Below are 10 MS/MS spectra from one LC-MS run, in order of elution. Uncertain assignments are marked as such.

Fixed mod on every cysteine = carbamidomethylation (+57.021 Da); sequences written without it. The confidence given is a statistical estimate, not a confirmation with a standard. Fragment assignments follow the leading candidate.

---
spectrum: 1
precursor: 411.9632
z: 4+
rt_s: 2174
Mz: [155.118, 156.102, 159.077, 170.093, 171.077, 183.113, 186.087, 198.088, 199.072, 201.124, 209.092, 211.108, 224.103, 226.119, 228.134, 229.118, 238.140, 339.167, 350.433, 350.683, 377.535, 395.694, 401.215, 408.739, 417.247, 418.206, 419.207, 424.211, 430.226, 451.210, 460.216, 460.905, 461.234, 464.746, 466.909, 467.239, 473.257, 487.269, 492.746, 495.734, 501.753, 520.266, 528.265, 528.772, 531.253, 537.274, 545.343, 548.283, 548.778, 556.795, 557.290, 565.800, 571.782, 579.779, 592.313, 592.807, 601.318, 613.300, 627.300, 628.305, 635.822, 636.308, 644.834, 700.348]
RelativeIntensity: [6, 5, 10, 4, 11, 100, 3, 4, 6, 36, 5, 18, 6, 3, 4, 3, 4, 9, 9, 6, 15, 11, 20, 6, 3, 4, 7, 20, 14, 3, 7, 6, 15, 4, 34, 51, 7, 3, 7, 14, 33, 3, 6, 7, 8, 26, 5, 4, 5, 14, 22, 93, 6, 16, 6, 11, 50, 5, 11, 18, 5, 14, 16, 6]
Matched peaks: y4 = 545.343; y6++ +RD = 408.739; y7++ +E = 473.257; y9++ +GQ = 565.800; y9+++ = 377.535; y10++ +A = 601.318; y10+++ = 401.215; y11++ +S = 644.834; y11+++ = 430.226; b2 +EV = 229.118; y7-NH3++ = 464.746; y8-NH3++ = 528.772; y9-H2O++ = 556.795; y9-NH3++ = 557.290; y10-H2O++ = 592.313; y10-NH3++ = 592.807; y12-NH3++ = 700.348; b2-H2O = 211.108; b3-H2O = 339.167; a2 = 201.124; internal SA = 159.077; internal GQ = 186.087; internal VQ = 228.134
Best candidate: EVQSAGQERDRLEK
Confidence: 99%
Explained intensity: 42%; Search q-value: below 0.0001; Order taken from the database: E1-V2, G6-Q7, R9-D10, R11-K14

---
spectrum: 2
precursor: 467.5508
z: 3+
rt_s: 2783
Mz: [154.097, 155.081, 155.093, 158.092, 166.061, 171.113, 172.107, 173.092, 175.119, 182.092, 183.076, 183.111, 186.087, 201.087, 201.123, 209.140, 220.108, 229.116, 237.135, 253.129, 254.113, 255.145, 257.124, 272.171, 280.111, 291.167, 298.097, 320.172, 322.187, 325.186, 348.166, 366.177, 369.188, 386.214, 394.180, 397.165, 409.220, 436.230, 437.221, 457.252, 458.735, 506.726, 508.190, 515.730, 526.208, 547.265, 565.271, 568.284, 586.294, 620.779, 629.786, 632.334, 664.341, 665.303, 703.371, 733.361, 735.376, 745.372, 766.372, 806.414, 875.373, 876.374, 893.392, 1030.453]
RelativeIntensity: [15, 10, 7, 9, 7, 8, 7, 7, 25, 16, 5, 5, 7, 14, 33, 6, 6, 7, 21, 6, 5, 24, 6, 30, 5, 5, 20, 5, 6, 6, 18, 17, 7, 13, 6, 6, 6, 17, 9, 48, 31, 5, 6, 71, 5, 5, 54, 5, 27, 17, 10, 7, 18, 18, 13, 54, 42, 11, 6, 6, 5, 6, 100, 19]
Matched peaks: y1 +R = 175.119; y2 +P = 272.171; y3 +N = 386.214; y4 +A = 457.252; y5 +E = 586.294; y6 +F = 733.361; y7 +C = 893.392; y8 +H = 1030.453; y8++ = 515.730; y10++ +EV = 629.786; y11++ +A = 665.303; y1-NH3 = 158.092; y2-NH3 = 255.145; y3-NH3 = 369.188; y5-H2O = 568.284; y7-NH3 = 876.374; y8-H2O++ = 506.726; y10-H2O++ = 620.779; b3-H2O = 254.113; internal AE-CO = 173.092; internal AE-H2O = 183.076; internal AN = 186.087; internal AE = 201.087; internal EV-CO = 201.123; internal VH-CO = 209.140; internal EV = 229.116; internal VH = 237.135; internal HC = 298.097; internal EVH-H2O = 348.166; internal EVH = 366.177; internal VHC = 397.165; internal EVHC = 526.208
Best candidate: AAEVHCFEANPR
Confidence: 99%
Explained intensity: 65%; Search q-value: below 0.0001; Order taken from the database: E3-V4

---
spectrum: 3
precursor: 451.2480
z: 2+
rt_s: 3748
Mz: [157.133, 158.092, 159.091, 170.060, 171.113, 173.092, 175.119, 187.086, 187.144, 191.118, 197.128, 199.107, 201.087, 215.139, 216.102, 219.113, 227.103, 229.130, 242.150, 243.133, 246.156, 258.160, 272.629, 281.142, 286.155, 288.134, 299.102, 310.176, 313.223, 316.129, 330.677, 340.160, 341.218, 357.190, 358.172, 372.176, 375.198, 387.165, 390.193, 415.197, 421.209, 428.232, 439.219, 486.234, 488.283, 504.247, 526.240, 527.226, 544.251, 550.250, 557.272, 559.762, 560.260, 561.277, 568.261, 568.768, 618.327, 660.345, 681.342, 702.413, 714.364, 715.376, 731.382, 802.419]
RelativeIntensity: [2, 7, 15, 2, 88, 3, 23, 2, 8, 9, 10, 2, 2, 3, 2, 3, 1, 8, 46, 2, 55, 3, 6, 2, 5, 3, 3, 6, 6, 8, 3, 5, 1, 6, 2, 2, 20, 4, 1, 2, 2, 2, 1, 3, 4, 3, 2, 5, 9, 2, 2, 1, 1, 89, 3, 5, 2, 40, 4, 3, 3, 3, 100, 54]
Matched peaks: y1 +R = 175.119; y2 +A = 246.156; y3 +E = 375.198; y4 +W = 561.277; y4++ = 281.142; y5 +V = 660.345; y5++ = 330.677; y6 +A = 731.382; y7 +A = 802.419; b2 +VA = 171.113; b3 +A = 242.150; b4 +V = 341.218; y1-NH3 = 158.092; y2-NH3 = 229.130; y3-H2O = 357.190; y3-NH3 = 358.172; y4-NH3 = 544.251; y4-NH3++ = 272.629; a4 = 313.223; internal EA-CO = 173.092; internal EA = 201.087; internal VW-CO = 258.160; internal VW = 286.155; internal WE-CO = 288.134; internal WE = 316.129; internal WEA = 387.165; internal VWE = 415.197; internal AAVW = 428.232; internal AVWE = 486.234; immonium W = 159.091
Best candidate: VAAVWEAR
Confidence: 99%
Explained intensity: 85%; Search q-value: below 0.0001; Order taken from the database: none

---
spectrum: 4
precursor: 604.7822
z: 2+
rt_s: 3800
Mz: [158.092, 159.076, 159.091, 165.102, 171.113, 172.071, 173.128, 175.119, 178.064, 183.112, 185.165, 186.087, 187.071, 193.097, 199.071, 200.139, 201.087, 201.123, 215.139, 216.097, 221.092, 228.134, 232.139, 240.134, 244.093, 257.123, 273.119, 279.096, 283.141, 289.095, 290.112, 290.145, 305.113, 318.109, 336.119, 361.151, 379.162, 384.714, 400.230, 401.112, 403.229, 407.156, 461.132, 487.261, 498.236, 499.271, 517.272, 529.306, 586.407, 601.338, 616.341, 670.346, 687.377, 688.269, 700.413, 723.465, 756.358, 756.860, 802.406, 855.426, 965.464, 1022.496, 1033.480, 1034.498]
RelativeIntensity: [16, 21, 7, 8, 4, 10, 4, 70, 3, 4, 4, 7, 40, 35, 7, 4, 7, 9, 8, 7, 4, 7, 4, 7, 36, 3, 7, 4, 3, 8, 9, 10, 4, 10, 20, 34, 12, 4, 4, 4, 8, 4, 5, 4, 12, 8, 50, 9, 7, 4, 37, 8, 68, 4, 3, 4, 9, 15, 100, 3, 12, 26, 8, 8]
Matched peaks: y1 +R = 175.119; y2 +D = 290.145; y3 +L = 403.229; y4 +N = 517.272; y5 +V = 616.341; y6 +A = 687.377; y7 +D = 802.406; y8 +Y = 965.464; y9 +G = 1022.496; b2 +AD = 187.071; b3 +G = 244.093; b4 +Y = 407.156; y1-NH3 = 158.092; y2-NH3 = 273.119; y6-NH3 = 670.346; a2 = 159.076; a3 = 216.097; a4 = 379.162; internal AV = 171.113; internal GY-CO = 193.097; internal NL-CO = 200.139; internal GY = 221.092; internal NL = 228.134; internal YD = 279.096; internal DGY = 336.119
Best candidate: ADGYDAVNLDR
Confidence: 99%
Explained intensity: 69%; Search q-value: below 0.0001; Order taken from the database: A1-D2

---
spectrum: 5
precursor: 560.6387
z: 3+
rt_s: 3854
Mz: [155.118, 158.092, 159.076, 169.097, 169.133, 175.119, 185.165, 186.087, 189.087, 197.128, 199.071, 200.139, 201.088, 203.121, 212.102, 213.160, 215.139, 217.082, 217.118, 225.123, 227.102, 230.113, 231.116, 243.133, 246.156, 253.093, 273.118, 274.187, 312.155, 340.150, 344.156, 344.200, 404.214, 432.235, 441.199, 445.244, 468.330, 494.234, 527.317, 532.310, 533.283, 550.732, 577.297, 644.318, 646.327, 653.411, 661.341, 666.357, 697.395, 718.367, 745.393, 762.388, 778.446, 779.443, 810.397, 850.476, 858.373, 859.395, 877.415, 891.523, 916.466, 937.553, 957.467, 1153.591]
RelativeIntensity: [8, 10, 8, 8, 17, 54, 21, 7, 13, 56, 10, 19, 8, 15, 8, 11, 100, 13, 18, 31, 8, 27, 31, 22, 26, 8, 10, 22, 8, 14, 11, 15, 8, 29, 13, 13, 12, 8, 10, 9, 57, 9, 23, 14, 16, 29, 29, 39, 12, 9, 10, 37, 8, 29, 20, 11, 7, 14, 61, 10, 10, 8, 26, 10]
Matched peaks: y4 = 404.214; y5 +K = 532.310; y7 +YD = 810.397; y8 +F = 957.467; y10 +PV = 1153.591; y10++ = 577.297; b2 +AK = 200.139; b5 +IVD = 527.317
Best candidate: AKIVDPVFYDKEGAK
Confidence: 90%
Explained intensity: 10%; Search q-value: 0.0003; Order taken from the database: A1-K2, I3-D5, P6-V7, Y9-D10, E12-K15

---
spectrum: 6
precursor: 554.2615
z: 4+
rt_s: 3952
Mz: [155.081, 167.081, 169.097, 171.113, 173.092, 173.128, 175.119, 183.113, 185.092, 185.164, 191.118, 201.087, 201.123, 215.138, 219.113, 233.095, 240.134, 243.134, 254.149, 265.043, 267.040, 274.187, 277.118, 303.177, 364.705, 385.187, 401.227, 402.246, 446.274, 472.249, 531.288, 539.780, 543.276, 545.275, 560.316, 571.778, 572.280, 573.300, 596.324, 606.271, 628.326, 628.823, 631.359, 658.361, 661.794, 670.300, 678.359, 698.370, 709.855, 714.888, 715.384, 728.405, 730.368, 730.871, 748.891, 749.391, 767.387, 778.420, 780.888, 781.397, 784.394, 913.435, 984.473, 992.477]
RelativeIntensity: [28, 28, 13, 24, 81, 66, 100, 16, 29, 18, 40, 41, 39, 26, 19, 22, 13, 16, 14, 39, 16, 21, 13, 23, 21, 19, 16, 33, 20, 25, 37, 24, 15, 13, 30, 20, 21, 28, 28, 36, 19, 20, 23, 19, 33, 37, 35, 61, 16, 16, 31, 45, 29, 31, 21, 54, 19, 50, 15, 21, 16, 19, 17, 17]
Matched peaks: y1 +R = 175.119; y2 +V = 274.187; b11-H2O++ = 539.780; a2 = 233.095
Best candidate: EMGIATVAVHSTADSDAM[+15.9949]HVR
Confidence: 45%
Close rivals: EM[+15.9949]GIATVAVHSTADSDAMHVR - 10%; something unlisted - 45%

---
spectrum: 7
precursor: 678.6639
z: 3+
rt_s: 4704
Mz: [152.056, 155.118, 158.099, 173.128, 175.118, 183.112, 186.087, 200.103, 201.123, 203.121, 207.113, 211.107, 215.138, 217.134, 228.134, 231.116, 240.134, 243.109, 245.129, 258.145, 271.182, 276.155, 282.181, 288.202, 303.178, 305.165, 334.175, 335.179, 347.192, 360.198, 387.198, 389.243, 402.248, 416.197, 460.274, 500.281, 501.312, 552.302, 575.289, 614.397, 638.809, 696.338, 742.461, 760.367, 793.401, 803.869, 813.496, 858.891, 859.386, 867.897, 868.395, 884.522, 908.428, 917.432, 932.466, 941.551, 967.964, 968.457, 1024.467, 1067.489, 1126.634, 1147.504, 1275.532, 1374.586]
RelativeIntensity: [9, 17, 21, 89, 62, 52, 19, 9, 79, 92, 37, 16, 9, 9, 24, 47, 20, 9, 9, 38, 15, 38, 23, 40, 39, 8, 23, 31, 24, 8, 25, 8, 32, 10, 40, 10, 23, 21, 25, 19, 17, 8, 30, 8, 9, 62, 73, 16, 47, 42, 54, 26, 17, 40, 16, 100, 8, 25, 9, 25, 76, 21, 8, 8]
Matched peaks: y2 +EK = 276.155; y3 +A = 347.192; y4 +L = 460.274; y7 +FAD = 793.401; y8 +D = 908.428; y11++ +PDR = 638.809; y14++ +SEN = 803.869; y15++ +Q = 867.897; y16++ +V = 917.432; y17++ +T = 967.964; b2 +VT = 201.123; y2-H2O = 258.145; y15-H2O++ = 858.891; y15-NH3++ = 859.386; b2-H2O = 183.112; b3-H2O = 282.181; a2 = 173.128; y15++ isotope = 868.395
Best candidate: VTVQSENPDRDFADLAEK
Confidence: 99%
Explained intensity: 37%; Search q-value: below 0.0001; Order taken from the database: S5-N7, P8-R10, F12-D14, E17-K18
Likely also present: MVGQGAAQLVVGAR/2 at m/z 678.88, with y1 = 175.118; b2 = 231.116; y3 = 303.178; b4 = 416.197; y5 = 501.312; y6 = 614.397; y8 = 813.496; y10 = 941.551; y12 = 1126.634

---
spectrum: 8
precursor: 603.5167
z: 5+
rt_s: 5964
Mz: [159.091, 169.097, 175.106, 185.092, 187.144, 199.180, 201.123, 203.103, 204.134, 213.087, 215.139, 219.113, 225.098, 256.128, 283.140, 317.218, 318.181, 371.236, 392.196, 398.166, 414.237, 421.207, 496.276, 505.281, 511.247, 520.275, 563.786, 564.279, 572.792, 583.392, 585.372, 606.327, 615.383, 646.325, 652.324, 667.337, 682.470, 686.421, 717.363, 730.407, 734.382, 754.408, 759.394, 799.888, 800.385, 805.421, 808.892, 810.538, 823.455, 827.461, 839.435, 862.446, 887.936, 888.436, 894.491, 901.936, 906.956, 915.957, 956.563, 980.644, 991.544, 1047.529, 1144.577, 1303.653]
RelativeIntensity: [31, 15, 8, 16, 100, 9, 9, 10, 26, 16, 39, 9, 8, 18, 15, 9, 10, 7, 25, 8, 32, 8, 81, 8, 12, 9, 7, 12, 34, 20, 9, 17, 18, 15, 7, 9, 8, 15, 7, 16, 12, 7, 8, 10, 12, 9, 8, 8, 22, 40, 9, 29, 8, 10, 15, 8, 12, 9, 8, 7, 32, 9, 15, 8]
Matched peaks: y2 +GK = 204.134; y3 +I = 317.218; y6 +ANL = 615.383; y7 +D = 730.407; y8 +P = 827.461; y8++ = 414.237; b2 +TI = 215.139; b13++ = 759.394; b16++ +PDT = 915.957; b21+++ = 800.385; b16-H2O++ = 906.956; a2 = 187.144; internal PDAN = 398.166; internal PDANL = 511.247; immonium W = 159.091
Best candidate: TIYALGEHRPEIHPDTWVAPDANLIGK
Confidence: 90%
Explained intensity: 36%; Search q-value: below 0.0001; Order taken from the database: T1-I2, Y3-H13, P14-T16, W17-A19, A22-L24, G26-K27
Likely also present: TTAFVFPGQGAQTIGMGK/3 at m/z 604.31, with b2 = 203.103; y4 = 392.196; b4 = 421.207; y5 = 505.281; b5 = 520.275; y6 = 606.327; y7 = 734.382; y8 = 805.421; y9 = 862.446; y11 = 1047.529; y12 = 1144.577

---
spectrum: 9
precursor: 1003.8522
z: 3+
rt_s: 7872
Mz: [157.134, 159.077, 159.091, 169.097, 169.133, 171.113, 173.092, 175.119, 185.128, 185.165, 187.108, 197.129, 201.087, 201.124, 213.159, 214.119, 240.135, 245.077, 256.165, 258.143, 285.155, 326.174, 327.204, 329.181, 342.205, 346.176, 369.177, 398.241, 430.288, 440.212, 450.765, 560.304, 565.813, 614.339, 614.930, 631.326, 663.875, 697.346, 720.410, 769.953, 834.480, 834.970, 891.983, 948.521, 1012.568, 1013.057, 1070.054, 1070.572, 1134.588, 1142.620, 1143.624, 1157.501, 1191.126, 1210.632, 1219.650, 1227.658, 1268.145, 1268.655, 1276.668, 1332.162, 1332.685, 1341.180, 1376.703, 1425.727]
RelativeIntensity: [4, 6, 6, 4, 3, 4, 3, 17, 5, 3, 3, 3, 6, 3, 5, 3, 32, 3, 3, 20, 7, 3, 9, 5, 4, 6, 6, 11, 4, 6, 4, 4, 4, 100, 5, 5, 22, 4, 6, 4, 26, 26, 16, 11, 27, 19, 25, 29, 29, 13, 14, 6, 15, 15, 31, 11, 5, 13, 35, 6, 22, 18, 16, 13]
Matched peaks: y1 +R = 175.119; y3 +VR = 430.288; y7++ = 450.765; y9++ +TE = 565.813; y10 +P = 1227.658; y10++ = 614.339; y11++ +V = 663.875; y12++ +L = 720.410; y13++ +V = 769.953; y14++ +E = 834.480; y15++ +D = 891.983; y16++ +I = 948.521; y17++ +Q = 1012.568; y18++ +D = 1070.054; y19++ +E = 1134.588; y20++ +L = 1191.126; y21++ +G = 1219.650; y22++ +N = 1276.668; y23++ +E = 1341.180; y24++ +A = 1376.703; b2 +AS = 159.077; b3 +V = 258.143; b4 +A = 329.181; y10-NH3 = 1210.632; y22-NH3++ = 1268.145; y23-H2O++ = 1332.162; y23-NH3++ = 1332.685; b3-H2O = 240.135; b5-H2O = 440.212; internal SV-H2O = 169.097; internal VP-CO = 169.133; internal VA = 171.113; internal AE-CO = 173.092; internal VL-CO = 185.165; internal SV = 187.108; internal VP = 197.129; internal AE = 201.087; internal VL = 213.159; internal ED = 245.077; internal NGL = 285.155; internal EVL = 342.205; y22-NH3++ isotope = 1268.655
Best candidate: ASVAENGLEDQIDEVLVPTEEVIEVRR
Confidence: 99%
Explained intensity: 75%; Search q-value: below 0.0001; Order taken from the database: A1-S2, T19-E20, E21-E24, V25-R26

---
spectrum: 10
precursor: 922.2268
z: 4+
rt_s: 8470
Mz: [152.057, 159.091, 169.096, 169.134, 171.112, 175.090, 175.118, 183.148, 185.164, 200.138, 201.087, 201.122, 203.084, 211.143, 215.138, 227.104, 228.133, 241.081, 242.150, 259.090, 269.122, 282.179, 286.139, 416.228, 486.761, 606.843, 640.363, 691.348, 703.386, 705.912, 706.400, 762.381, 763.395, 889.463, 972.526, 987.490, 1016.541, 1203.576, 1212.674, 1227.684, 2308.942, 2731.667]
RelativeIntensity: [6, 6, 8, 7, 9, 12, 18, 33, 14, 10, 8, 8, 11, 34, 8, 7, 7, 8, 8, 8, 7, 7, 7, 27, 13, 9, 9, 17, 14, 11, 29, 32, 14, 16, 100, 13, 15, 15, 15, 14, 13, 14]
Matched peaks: y1 +R = 175.118; y4 +PGS = 416.228; y6 +FQ = 691.348; y7 +A = 762.381; y9 +PL = 972.526; y9++ = 486.761; y12 +AAL = 1227.684; b2 +AM = 203.084; a2 = 175.090; internal GAL = 242.150; internal ALP = 282.179
Best candidate: AMEEQDLLFKPGQGALADMADKVAALPLAFQPGSR
Confidence: 60%
Close rivals: something unlisted - 40%

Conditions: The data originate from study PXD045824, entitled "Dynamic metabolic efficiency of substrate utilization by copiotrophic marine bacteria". Species in the dataset: Alteromonas macleodii and Ruegeria pomeroyi DSS-3. Recorded for this sample: strain: DSS-3; material: cells; medium: acetate. The protease here was trypsin. Tandem mass spectra were obtained on Orbitrap Fusion.